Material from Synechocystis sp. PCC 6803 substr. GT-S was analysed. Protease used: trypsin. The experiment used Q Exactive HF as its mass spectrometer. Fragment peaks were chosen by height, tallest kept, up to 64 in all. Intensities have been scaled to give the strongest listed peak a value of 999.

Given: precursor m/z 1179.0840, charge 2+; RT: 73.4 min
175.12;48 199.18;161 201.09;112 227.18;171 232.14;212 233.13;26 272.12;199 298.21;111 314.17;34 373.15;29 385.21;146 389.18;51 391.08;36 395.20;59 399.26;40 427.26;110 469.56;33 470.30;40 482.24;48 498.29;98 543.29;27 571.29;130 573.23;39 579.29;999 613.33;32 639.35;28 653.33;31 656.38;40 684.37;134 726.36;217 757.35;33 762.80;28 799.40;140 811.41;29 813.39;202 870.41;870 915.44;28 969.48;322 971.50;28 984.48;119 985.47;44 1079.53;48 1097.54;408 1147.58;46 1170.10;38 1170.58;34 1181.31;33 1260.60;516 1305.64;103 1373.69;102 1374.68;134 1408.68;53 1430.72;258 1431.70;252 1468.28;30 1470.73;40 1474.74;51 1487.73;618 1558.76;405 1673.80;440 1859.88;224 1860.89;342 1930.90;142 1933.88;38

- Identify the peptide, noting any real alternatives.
  LIAEAWDAGGLYQVGSFPSYGR, probability 99%

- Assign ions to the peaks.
  579.29 [y5], 870.41 [y8], 1487.73 [b14], 1673.80 [y16], 1558.76 [y15], 1860.89 [y17 isotope], 969.48 [y9], 1430.72 [y13], 1859.88 [y17], 726.36 [y6], 232.14 [y2], 813.39 [y7], 272.12 [internal AEA], 227.18 [b2], 199.18 [a2], 385.21 [internal IAEA], 1930.90 [y18], 799.40 [b7], 684.37 [b6], 984.48 [b10], 201.09 [internal AE], 298.21 [b3], 427.26 [b4], 1373.69 [y12], 498.29 [b5], 395.20 [y3], 389.18 [internal GSFP], 175.12 [y1], 482.24 [y4], 1079.53 [b11-H2O], 399.26 [a4], 656.38 [a6], 470.30 [a5], 1470.73 [b14-NH3], 314.17 [internal IAE], 1170.58 [precursor-NH3++], 373.15 [internal AWD]

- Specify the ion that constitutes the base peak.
  Peak at m/z 579.29, assigned y5: the last 5 residues (PSYGR), charge 1+.

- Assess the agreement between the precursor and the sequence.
  Calculated m/z 1179.0817 implies an error of +2.0 ppm.

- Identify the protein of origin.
  Glycogen operon protein GlgX (glgX, P73608), residues 385 to 406.